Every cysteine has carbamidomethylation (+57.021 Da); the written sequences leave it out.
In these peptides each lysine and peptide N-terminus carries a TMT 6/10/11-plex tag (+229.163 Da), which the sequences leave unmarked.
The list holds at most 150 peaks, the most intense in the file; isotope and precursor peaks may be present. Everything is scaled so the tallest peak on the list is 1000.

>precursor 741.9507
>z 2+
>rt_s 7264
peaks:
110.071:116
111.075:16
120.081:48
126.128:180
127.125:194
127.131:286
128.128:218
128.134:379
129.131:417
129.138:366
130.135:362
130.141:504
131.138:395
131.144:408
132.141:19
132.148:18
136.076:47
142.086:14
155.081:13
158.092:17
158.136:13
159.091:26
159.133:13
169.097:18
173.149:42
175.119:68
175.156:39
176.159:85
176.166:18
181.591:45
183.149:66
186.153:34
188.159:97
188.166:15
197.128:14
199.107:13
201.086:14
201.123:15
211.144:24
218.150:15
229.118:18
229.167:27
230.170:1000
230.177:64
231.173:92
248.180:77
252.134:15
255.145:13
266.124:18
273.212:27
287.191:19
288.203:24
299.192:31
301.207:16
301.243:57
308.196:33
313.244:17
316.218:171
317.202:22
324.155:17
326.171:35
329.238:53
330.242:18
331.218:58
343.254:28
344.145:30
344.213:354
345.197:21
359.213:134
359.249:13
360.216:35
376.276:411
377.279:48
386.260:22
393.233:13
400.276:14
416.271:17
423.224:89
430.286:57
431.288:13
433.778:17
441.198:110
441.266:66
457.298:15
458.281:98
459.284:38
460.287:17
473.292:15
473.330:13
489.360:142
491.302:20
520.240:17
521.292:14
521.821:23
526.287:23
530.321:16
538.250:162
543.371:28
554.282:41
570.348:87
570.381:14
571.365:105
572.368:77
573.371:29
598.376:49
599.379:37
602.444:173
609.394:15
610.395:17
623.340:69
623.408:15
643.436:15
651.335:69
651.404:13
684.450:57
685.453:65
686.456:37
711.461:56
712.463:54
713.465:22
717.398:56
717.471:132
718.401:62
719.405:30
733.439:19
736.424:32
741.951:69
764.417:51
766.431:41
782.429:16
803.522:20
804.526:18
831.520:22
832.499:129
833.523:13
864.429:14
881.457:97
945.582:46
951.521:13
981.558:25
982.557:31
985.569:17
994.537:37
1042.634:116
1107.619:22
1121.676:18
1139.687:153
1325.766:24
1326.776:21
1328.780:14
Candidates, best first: {"NPPIDDLIK": 0.99}
Modifications: only the fixed ones
Chemical formula: C62[13C]8H117N13[15N]2O19
Calculated mass: 1481.8859 Da
Matched intensity: 70%
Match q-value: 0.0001
Source protein: Importin subunit alpha (KPNA4, A0A0B8RSP3)
Order not shown by the fragments: none
Assignments: reporter at 126.128, reporter at 127.125, reporter at 127.131, reporter at 128.128, reporter at 128.134, reporter at 129.131, reporter at 129.138, reporter at 130.135, reporter at 130.141, reporter at 131.138, reporter at 131.144, reporter isotope at 132.141, reporter isotope at 132.148, cleaved tag at 230.170, cleaved tag isotope at 231.173, int. PPI at 308.196, a(1)+ at 316.218, int. PID at 326.171, int. IDD at 344.145, b(1)+ at 344.213, y(1)-NH3+ at 359.249, y(1)+ at 376.276, y(1)+ isotope at 377.279, int. PPID at 423.224, int. PIDD at 441.198, b(2)+ at 441.266, y(6)++ at 473.292, y(2)+ at 489.360, b(3)-NH3+ at 521.292, y(7)++ at 521.821, int. PPIDD at 538.250, int. PIDDL at 554.282, y(8)++ at 570.348, y(3)+ at 602.444, a(4)+ at 623.408, int. PPIDDL at 651.335, b(4)+ at 651.404, y(4)+ at 717.471, p-NH3++ at 733.439, p++ at 741.951, b(5)+ at 766.431, y(5)+ at 832.499, b(6)-NH3+ at 864.429, b(6)+ at 881.457, y(6)+ at 945.582, b(7)+ at 994.537, y(7)+ at 1042.634, b(8)+ at 1107.619, y(8)-H2O+ at 1121.676, y(8)+ at 1139.687

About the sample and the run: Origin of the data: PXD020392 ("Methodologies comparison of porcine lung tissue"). Material from Sus scrofa domesticus was analysed. Experimental condition: material: lung tissue; tmt mix: control and hydrogen sulfide inhalation lung samples; fraction: fraction 4. The protease here was trypsin. Fragment spectra were generated by HCD and measured on Orbitrap Fusion Lumos.